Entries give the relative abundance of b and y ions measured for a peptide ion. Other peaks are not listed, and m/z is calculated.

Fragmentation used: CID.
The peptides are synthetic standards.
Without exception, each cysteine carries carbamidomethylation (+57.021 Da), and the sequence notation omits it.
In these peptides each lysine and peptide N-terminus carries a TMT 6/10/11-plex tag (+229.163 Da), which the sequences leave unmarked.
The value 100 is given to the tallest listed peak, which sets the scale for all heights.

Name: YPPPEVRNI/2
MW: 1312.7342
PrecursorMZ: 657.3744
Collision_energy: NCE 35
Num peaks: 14
364.208 2 y6^2+
393.234 56 b1
412.735 4 y7^2+
461.261 10 y8^2+
490.286 3 b2
501.314 45 y4
534.806 12 b7^2+
591.827 16 b8^2+
630.357 2 y5
727.410 4 y6
813.434 31 b5
824.462 6 y7
912.503 2 b6
921.515 100 y8

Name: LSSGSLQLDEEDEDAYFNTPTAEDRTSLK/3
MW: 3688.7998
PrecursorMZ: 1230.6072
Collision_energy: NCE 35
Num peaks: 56
376.276 10 y1
417.274 22 y5^2+
430.286 2 b2
474.787 8 y6^2+
489.360 2 y2
517.318 4 b3
539.309 2 y7^2+
574.340 10 b4
576.392 6 y3
661.372 10 b5
673.878 16 y10^2+
677.440 4 y4
724.401 29 y11^2+
774.456 14 b6
781.423 14 y12^2+
833.541 20 y5
854.957 12 y13^2+
902.514 27 b7
936.489 14 y14^2+
948.568 8 y6
972.007 100 y15^2+
1015.599 25 b8
1029.521 14 y16^2+
1077.610 10 y7
1094.042 75 y17^2+
1130.625 80 b9
1148.647 16 y8
1151.555 14 y18^2+
1216.077 8 y19^2+
1249.695 8 y9
1259.668 16 b10
1280.598 41 y20^2+
1338.112 12 y21^2+
1346.748 43 y10
1388.711 18 b11
1394.654 20 y22^2+
1447.795 16 y11
1458.683 4 y23^2+
1503.738 59 b12
1507.191 10 b25^2+
1515.225 10 y24^2+
1557.715 4 b26^2+
1558.741 8 y25^2+
1561.838 16 y12
1587.252 14 y26^2+
1601.231 4 b27^2+
1630.768 12 y27^2+
1632.780 14 b13
1657.773 16 b28^2+
1674.284 31 y28^2+
1708.907 18 y13
1747.807 76 b14
1818.844 10 b15
1871.970 4 y14
1943.007 8 y15
1981.908 14 b16

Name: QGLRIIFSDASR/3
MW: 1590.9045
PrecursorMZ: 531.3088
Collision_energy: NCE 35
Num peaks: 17
175.119 4 y1
333.188 26 y3
342.721 11 b4^2+
358.229 2 b1
399.263 1 b5^2+
415.250 2 b2
448.215 1 y4
455.805 3 b6^2+
572.856 2 b8^2+
589.338 2 y10^2+
617.849 4 y11^2+
630.369 100 b9^2+
665.888 12 b10^2+
682.315 13 y6
709.404 14 b11^2+
795.400 4 y7
908.484 5 y8

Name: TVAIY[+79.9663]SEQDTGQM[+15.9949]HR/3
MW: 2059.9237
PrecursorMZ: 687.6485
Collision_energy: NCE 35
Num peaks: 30
230.110 8 y3^2+
294.140 4 y4^2+
312.178 19 y2
322.650 10 y5^2+
331.218 16 b1
373.174 99 y6^2+
430.286 37 b2
459.213 32 y3
494.717 23 y8^2+
501.323 47 b3
559.238 11 y9^2+
587.272 19 y4
602.754 27 y10^2+
614.407 100 b4
644.293 85 y5
724.269 9 y11^2+
745.341 36 y6
780.811 5 y12^2+
816.330 12 y13^2+
857.437 66 b5
860.368 45 y7
865.864 9 y14^2+
944.469 54 b6
988.427 17 y8
1073.512 45 b7
1117.469 4 y9
1201.570 22 b8
1204.501 4 y10
1316.597 42 b9
1417.645 1 b10

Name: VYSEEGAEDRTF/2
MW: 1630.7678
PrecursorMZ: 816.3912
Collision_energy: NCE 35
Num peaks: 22
267.134 3 y2
329.239 35 b1
423.235 77 y3
492.302 25 b2
538.262 69 y4
579.334 14 b3
652.276 2 y11^2+
667.305 5 y5
683.328 74 b10^2+
708.377 57 b4
733.852 28 b11^2+
738.342 8 y6
795.363 81 y7
837.419 74 b5
894.441 22 b6
924.406 34 y8
965.478 34 b7
1053.448 13 y9
1094.520 74 b8
1140.480 37 y10
1209.547 100 b9
1303.544 77 y11

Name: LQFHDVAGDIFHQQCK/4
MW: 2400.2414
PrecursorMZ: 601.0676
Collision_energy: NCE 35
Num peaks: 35
343.254 2 b1
376.276 8 y1
378.224 15 b4^2+
396.715 1 y4^2+
435.737 100 b5^2+
465.245 12 y5^2+
471.313 28 b2
485.271 38 b6^2+
520.790 13 b7^2+
536.306 13 y2
537.282 8 b12^3+
538.779 5 y6^2+
549.301 4 b8^2+
579.969 19 b13^3+
595.321 3 y7^2+
606.814 12 b9^2+
618.381 22 b3
622.655 5 b14^3+
652.835 5 y8^2+
663.356 10 b10^2+
664.365 17 y3
675.998 2 b15^3+
681.345 38 y9^2+
716.864 63 y10^2+
736.890 7 b11^2+
755.440 2 b4
766.398 38 y11^2+
792.424 10 y4
805.420 6 b12^2+
823.912 44 y12^2+
869.449 1 b13^2+
870.467 1 b5
892.441 1 y13^2+
929.482 3 y5
1076.551 1 y6

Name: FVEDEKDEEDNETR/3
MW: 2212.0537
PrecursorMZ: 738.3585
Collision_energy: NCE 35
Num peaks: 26
276.167 40 y2
377.239 8 b1
405.209 1 y3
476.307 8 b2
519.252 77 y4
603.842 15 b6^2+
605.350 16 b3
634.279 14 y5
661.356 78 b7^2+
682.828 20 y9^2+
720.377 71 b4
725.877 30 b8^2+
747.349 50 y10^2+
763.322 10 y6
790.398 19 b9^2+
804.863 15 y11^2+
847.912 100 b10^2+
849.419 13 b5
869.384 8 y12^2+
892.364 39 y7
904.933 20 b11^2+
918.918 18 y13^2+
969.454 96 b12^2+
1007.391 6 y8
1019.978 24 b13^2+
1321.704 1 b7

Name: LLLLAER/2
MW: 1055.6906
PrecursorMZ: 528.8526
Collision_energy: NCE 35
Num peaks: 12
175.119 37 y1
304.162 3 y2
343.254 34 b1
375.199 6 y3
456.338 33 b2
488.283 15 y4
569.422 52 b3
601.367 30 y5
682.506 72 b4
714.451 58 y6
753.544 67 b5
882.586 100 b6

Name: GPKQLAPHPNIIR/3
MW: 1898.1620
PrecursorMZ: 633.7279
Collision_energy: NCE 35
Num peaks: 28
287.192 2 b1
288.203 2 y2
371.255 4 b3^2+
375.224 3 y6^2+
401.287 2 y3
423.751 5 y7^2+
435.284 20 b4^2+
491.826 45 b5^2+
515.330 2 y4
527.345 100 b6^2+
575.871 12 b7^2+
579.841 4 y10^2+
612.383 66 y5
644.401 16 b8^2+
741.502 1 b3
749.442 9 y6
758.470 4 y11^2+
806.490 7 b11^2+
806.996 10 y12^2+
846.494 53 y7
863.032 26 b12^2+
869.561 1 b4
917.532 12 y8
982.645 3 b5
1030.616 4 y9
1053.682 11 b6
1158.674 1 y10
1287.794 1 b8

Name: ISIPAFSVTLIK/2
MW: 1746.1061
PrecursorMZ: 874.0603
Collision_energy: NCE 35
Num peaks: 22
343.254 13 b1
376.276 17 y1
430.286 33 b2
489.360 12 y2
543.370 38 b3
602.444 18 y3
640.423 1 b4
703.492 11 y4
711.460 6 b5
802.560 4 y5
858.529 6 b6
889.592 8 y6
945.561 4 b7
1036.660 5 y7
1044.629 4 b8
1107.698 3 y8
1145.677 12 b9
1204.750 100 y9
1258.761 6 b10
1317.834 4 y10
1371.845 12 b11
1404.866 16 y11

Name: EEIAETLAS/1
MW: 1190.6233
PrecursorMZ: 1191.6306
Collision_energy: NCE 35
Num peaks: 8
359.213 3 b1
488.255 21 b2
601.339 23 b3
672.377 26 b4
801.419 57 b5
902.467 66 b6
1015.551 80 b7
1086.588 100 b8

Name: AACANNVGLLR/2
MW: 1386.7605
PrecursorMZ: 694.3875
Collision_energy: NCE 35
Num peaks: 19
288.203 4 y2
301.207 46 b1
372.244 32 b2
401.287 3 y3
458.309 25 y4
532.275 39 b3
557.377 14 y5
603.312 19 b4
671.420 17 y6
717.355 21 b5
785.463 24 y7
831.398 52 b6
856.500 39 y8
930.466 58 b7
987.488 46 b8
1016.531 60 y9
1087.568 100 y10
1100.572 47 b9
1213.656 55 b10

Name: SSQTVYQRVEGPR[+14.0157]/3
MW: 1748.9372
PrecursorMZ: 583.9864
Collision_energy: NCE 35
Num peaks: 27
172.108 2 y3^2+
189.135 9 y1
236.629 3 y4^2+
286.187 5 y2
317.202 12 b1
343.209 74 y3
364.214 5 y6^2+
404.234 10 b2
428.243 4 y7^2+
472.251 16 y4
509.775 5 y8^2+
532.293 20 b3
559.309 7 y9^2+
571.320 26 y5
590.320 19 b8^2+
609.833 9 y10^2+
633.341 55 b4
639.854 11 b9^2+
673.862 6 y11^2+
704.375 100 b10^2+
717.378 25 y12^2+
727.421 1 y6
732.409 83 b5
732.886 10 b11^2+
781.412 37 b12^2+
895.472 18 b6
1023.531 7 b7

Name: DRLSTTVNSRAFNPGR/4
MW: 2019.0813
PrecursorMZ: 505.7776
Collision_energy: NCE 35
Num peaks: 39
175.119 9 y1
251.153 10 b2^2+
273.152 2 y7^3+
307.695 2 b3^2+
329.193 19 y3
345.197 13 b1
351.211 3 b4^2+
401.735 3 b5^2+
409.225 3 y7^2+
440.565 2 y12^3+
443.236 17 y4
452.258 12 b6^2+
452.741 5 y8^2+
453.923 35 b10^3+
469.576 1 y13^3+
477.602 6 b11^3+
509.762 6 y9^2+
526.625 7 b12^3+
558.814 69 b8^2+
559.297 44 y10^2+
564.639 100 b13^3+
590.305 17 y5
596.990 16 b14^3+
602.330 12 b9^2+
609.821 50 y11^2+
614.382 1 b3
615.997 95 b15^3+
660.344 11 y12^2+
661.342 38 y6
680.381 3 b10^2+
701.414 1 b4
703.860 17 y13^2+
760.402 18 y14^2+
789.433 1 b12^2+
817.443 2 y7
838.453 5 y15^2+
846.455 13 b13^2+
904.475 1 y8
1002.578 1 b7